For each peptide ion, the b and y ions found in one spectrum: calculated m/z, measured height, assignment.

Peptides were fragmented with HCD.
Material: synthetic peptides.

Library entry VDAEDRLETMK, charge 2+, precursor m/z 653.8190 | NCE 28
147.113 29 y1
215.103 13 b2
278.153 16 y2
286.140 5 b3
379.201 18 y3
389.218 3 y6 2+
415.182 2 b4
446.731 5 y7 2+
464.722 1 b8 2+
508.244 3 y4
511.253 2 y8 2+
515.246 4 b9 2+
530.209 3 b5
546.771 100 y9 2+
604.285 26 y10 2+
621.328 3 y5
686.310 1 b6
777.429 11 y6
799.394 4 b7
892.456 8 y7
928.437 25 b8
1021.498 7 y8
1029.485 27 b9
1092.535 11 y9
1160.525 31 b10
1207.562 10 y10